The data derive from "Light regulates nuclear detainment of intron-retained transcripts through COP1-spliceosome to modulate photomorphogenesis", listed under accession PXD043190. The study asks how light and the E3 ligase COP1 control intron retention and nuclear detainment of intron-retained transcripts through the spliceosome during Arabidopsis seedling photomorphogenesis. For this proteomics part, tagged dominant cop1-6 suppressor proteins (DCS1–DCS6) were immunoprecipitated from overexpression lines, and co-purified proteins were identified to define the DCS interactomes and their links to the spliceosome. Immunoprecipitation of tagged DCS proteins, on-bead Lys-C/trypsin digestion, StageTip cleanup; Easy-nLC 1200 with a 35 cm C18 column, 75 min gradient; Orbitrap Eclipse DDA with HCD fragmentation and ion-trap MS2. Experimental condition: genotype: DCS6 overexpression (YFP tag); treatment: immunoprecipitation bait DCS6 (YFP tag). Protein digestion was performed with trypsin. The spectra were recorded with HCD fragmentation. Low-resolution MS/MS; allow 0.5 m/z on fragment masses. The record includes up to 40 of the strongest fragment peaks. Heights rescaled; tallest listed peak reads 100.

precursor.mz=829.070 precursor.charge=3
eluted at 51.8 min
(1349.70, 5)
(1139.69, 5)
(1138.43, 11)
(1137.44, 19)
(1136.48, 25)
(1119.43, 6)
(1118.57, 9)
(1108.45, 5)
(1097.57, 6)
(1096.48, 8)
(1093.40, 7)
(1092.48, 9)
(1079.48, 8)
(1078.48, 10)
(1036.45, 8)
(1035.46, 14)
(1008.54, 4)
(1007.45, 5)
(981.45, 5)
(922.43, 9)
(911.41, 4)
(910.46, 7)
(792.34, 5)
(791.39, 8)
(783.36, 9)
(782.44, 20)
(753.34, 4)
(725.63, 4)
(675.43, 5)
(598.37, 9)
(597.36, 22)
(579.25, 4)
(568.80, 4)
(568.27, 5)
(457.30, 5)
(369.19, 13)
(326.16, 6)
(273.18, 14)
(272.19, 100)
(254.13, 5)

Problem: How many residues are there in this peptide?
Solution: 22 residues in total.

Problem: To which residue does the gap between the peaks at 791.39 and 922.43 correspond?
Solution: Gap of 131.04 observed, consistent with residue mass 131.04 for methionine (M).

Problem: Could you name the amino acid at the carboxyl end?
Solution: R = arginine.

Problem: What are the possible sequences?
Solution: MYQRPDMITPGVDAQGQPLDPR 0.99

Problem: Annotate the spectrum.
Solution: 254.13: y2-18, 272.19: y2, 369.19: y3-18, 568.80: b9^2, 579.25: b4, 597.36: y5, 675.43: y13^2, 753.34: b13^2, 782.44: y7, 783.36: y7 13C, 791.39: b6, 792.34: b6 13C, 910.46: y8, 911.41: y8 13C, 922.43: b7, 981.45: y9, 1007.45: a8, 1035.46: b8, 1036.45: b8 13C, 1078.48: y10-18, 1079.48: y10-18 13C, 1096.48: y10, 1097.57: y10 13C, 1108.45: a9, 1118.57: b9-18, 1136.48: b9, 1137.44: b9 13C, 1349.70: y13

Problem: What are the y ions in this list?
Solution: y2, y5, y7, y8, y9, y10 and y13.

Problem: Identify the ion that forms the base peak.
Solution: mz=272.19; ion=y2; description=the last 2 residues (PR), charge 1+

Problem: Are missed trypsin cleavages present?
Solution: None were missed.

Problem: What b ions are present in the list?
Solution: b4, b6, b7, b8, b9 and b13.